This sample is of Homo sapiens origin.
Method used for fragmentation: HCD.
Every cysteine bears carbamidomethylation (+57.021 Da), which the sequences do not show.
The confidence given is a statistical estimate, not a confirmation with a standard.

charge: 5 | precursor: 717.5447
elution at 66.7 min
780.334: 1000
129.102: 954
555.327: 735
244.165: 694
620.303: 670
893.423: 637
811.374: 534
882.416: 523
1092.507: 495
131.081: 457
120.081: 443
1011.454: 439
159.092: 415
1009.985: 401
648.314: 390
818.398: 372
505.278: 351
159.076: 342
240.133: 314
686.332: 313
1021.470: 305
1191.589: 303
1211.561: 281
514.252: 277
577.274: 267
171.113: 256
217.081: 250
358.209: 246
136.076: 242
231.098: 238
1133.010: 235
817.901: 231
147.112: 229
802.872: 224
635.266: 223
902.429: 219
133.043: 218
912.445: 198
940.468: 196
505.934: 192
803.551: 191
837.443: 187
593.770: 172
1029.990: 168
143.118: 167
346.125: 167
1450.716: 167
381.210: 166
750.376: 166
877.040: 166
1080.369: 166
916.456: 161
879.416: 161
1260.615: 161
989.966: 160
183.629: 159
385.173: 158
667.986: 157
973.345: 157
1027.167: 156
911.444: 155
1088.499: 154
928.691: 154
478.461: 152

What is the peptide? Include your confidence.
ASEEAFVKESKEETPGTEWEKVAQLCDFNPK (99%)

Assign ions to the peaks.
y6 780.334, y1-H2O 129.102, y2 244.165, y5 620.303, y7 893.423, y14^2 882.416, y9 1092.507, a2 131.081, imm F 120.081, imm W 159.092, y17^2 1009.985, y13^2 isotope 818.398, y4 505.278, b2 159.076, y8 1021.470, y10 1191.589, int. VA 171.113, int. SE 217.081, y3 358.209, int. ET 231.098, b20^2 1133.010, y13^2 817.901, y1 147.112, b6 635.266, imm C(cam) 133.043, int. VA-CO 143.118, int. SEE 346.125, int. ETPG 385.173